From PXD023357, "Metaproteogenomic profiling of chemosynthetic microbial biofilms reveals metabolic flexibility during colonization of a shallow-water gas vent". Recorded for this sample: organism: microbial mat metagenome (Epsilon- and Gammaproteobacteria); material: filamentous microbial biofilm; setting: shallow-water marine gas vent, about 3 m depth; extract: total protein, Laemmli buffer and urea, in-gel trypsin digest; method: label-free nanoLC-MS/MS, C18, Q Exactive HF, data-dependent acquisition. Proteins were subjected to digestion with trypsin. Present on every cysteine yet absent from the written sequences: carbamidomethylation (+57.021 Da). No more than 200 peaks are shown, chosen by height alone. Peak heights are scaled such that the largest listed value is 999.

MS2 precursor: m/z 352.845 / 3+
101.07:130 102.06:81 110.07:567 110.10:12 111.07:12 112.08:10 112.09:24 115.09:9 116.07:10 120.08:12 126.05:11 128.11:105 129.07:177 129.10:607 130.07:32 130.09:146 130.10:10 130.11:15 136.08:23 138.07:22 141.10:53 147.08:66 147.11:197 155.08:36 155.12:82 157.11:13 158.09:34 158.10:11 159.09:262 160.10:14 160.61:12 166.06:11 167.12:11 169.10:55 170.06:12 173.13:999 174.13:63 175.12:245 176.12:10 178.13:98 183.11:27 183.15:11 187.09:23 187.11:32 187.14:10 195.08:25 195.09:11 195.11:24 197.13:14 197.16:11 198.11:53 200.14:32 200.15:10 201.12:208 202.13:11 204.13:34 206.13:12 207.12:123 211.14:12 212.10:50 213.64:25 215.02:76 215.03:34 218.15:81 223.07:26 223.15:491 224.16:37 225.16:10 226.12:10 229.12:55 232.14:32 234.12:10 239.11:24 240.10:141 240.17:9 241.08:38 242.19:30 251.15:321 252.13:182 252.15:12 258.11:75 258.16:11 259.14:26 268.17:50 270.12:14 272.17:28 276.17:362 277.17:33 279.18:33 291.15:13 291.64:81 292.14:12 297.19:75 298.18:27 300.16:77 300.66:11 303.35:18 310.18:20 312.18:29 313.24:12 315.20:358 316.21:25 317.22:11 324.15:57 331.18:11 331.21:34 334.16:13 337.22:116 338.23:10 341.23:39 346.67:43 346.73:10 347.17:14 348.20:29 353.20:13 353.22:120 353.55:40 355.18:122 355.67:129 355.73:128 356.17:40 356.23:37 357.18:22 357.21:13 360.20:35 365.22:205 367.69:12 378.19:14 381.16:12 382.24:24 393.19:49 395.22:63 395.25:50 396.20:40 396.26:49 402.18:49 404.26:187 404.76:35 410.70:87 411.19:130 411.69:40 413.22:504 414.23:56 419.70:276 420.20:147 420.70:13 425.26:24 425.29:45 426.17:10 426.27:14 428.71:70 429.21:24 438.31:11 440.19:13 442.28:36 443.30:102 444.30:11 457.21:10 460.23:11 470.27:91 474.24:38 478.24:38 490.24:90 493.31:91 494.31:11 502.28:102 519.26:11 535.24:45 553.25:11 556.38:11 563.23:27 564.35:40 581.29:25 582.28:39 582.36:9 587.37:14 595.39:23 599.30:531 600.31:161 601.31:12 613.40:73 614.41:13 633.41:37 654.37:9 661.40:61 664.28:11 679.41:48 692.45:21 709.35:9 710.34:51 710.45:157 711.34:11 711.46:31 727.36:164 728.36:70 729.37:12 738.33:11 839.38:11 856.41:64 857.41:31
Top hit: TVEQWHTR, probability 99%
Modifications: none
Elemental formula: C46H69N15O14
Calculated monoisotopic mass: 1055.5148 Da
Neutral mass: 1055.513 Da
Order not fixed by the main ion series: none
Identified fragments: a2 = 173.13 | immonium H = 110.07 | y4 = 599.30 | y3 = 413.22 | y2 = 276.17 | y6-H2O(2+) = 419.70 | immonium W = 159.09 | y1 = 175.12 | b2 = 201.12 | y5 = 727.36 | y4 iso1 = 600.31 | y6-H2O(2+) iso1 = 420.20 | int. EQ-H2O = 240.10 | immonium Q = 101.07 | y5-NH3(2+) = 355.67 | y3(2+) = 207.12 | y5-H2O(2+) = 355.18 | immonium E = 102.06 | y4-NH3(2+) = 291.64 | y4(2+) = 300.16 | int. EQ = 258.11 | y5 iso1 = 728.36 | y6(2+) = 428.71 | y6 = 856.41 | y3-H2O = 395.22 | a2 iso1 = 174.13 | int. WH = 324.15 | y3 iso1 = 414.23 | int. VE = 229.12 | y3-H2O(2+) = 198.11 | y5-NH3 = 710.34 | y5-NH3(2+) iso1 = 356.17 | y3-NH3 = 396.20 | y4-NH3 = 582.28 | y7(2+) = 478.24 | y1-NH3 = 158.09 | y2 iso1 = 277.17 | y6 iso1 = 857.41 | b2-H2O = 183.11 | y2-NH3 = 259.14 | y4-H2O = 581.29 | int. HT = 239.11 | immonium R-NH3 = 112.09 | y6(2+) iso1 = 429.21 | int. VEQ = 357.18 | immonium W iso1 = 160.10 | y4-H2O(2+) = 291.15 | y1-H2O = 157.11 | y6-H2O(2+) iso2 = 420.70 | immonium H iso1 = 111.07 | y4 iso2 = 601.31 | y4-NH3(2+) iso1 = 292.14 | y5 iso2 = 729.37 | y2-H2O = 258.16 | int. QWHT = 553.25 | y6-NH3 = 839.38 | b2 iso1 = 202.13 | y4(2+) iso1 = 300.66 | y1 iso1 = 176.12 | y5-H2O = 709.35